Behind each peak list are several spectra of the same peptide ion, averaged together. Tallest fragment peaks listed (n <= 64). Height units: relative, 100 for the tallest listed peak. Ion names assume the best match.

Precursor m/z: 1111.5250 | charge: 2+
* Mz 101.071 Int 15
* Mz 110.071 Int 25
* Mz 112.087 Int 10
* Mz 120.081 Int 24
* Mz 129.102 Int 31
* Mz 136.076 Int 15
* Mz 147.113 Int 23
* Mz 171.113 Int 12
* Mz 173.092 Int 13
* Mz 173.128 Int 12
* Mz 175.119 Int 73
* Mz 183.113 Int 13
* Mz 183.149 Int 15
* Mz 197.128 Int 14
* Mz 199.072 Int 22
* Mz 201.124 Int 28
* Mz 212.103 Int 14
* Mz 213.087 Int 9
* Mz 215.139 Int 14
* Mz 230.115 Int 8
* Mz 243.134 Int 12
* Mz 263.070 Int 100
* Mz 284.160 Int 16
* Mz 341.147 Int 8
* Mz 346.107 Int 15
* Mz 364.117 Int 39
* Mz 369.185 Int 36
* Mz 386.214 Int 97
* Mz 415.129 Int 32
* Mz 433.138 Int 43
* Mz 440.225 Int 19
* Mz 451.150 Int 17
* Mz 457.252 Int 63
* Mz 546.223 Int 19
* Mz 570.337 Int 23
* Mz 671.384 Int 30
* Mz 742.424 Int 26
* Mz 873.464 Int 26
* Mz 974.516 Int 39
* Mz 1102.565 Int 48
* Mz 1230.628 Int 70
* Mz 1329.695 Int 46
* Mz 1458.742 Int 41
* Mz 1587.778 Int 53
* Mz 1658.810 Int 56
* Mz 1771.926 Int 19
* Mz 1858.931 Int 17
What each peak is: 175.12 -> y1; 386.21 -> y3; 457.25 -> y4; 570.34 -> y5; 671.38 -> y6; 742.42 -> y7; 873.46 -> y8; 974.52 -> y9; 1102.57 -> y10; 1230.63 -> y11; 1329.70 -> y12; 1458.74 -> y13; 1587.78 -> y14; 1658.81 -> y15; 1858.93 -> y17; 263.07 -> b2; 364.12 -> b3; 451.15 -> b4; 369.19 -> y3-NH3; 440.23 -> y4-NH3; 199.07 -> b2-CH4SO; 346.11 -> b3-H2O; 433.14 -> b4-H2O; 546.22 -> b5-H2O; 173.09 -> int. AT; 173.13 -> int. SL-CO; 183.11 -> int. SL-H2O; 197.13 -> int. TL-H2O; 201.12 -> int. SL; 212.10 -> int. PN; 215.14 -> int. TL; 230.12 -> int. QT; 101.07 -> Q immonium; 112.09 -> R-NH3 immonium
Sequences that fit:
#1 M[+15.9949]DTSLAEEVQQTMATLAPNR (prob. 99%)
Modified residues: oxidation on M1
Elemental formula: C90H152N26O35S2
Monoisotopic mass: 2221.0355 Da
Intensity explained: 83%
Backbone bonds with an ion: 17 of 19
Source protein: Isochorismate synthase EntC (entC, P0AEJ2)
Position in protein: 1-20

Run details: Sample species: Escherichia coli. Acquired with HCD fragmentation.